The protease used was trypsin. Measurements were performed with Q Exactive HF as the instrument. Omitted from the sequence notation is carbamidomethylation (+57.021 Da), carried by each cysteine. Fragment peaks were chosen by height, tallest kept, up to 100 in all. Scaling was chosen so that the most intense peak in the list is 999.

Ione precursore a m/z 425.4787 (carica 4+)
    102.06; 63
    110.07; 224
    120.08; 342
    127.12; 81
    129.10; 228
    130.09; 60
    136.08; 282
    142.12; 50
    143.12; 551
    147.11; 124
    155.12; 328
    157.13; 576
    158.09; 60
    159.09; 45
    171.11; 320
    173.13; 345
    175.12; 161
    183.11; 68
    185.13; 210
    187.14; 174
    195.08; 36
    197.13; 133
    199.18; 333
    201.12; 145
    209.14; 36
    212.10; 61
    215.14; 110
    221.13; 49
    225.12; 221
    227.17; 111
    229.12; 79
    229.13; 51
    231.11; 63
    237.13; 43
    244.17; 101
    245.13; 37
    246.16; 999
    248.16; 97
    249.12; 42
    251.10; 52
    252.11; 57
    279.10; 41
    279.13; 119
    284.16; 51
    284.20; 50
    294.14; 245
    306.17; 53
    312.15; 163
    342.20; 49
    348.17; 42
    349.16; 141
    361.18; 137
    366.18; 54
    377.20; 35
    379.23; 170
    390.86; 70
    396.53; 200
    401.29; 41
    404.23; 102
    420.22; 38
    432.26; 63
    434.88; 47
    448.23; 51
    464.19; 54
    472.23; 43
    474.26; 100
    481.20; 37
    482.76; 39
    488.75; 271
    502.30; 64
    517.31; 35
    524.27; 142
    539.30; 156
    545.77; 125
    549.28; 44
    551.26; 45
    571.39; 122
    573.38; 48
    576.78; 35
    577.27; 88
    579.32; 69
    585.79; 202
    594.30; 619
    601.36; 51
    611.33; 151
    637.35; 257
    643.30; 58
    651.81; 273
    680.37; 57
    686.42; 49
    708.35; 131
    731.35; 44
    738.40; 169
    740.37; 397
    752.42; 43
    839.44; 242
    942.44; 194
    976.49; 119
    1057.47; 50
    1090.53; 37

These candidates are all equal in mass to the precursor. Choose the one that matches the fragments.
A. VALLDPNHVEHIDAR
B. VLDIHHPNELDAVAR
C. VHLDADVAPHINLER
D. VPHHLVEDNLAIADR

A

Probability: 0.99
Assignments: {"102.06": "immonium E", "110.07": "immonium H", "143.12": "a2", "157.13": "internal AL-CO", "158.09": "y1-NH3", "171.11": "b2", "175.12": "y1", "185.13": "internal AL", "199.18": "internal LL-CO", "201.12": "internal LD-CO", "209.14": "internal HV-CO", "212.10": "internal PN", "227.17": "internal LL", "229.12": "internal LD", "229.13": "y2-NH3", "237.13": "internal HV", "246.16": "y2", "252.11": "internal NH", "284.20": "b3", "306.17": "y5++", "342.20": "internal LLD", "348.17": "internal HVE-H2O", "349.16": "internal PNH", "361.18": "y3", "366.18": "internal HVE", "396.53": "y10+++", "420.22": "y7++", "434.88": "y11+++", "448.23": "internal PNHV", "464.19": "internal DPNH", "474.26": "y4", "488.75": "y8++", "545.77": "y9++", "577.27": "internal PNHVE", "585.79": "y10-NH3++", "594.30": "y10++", "611.33": "y5", "643.30": "y11-NH3++", "651.81": "y11++", "708.35": "y12++", "740.37": "y6", "839.44": "y7", "976.49": "y8", "1090.53": "y9"}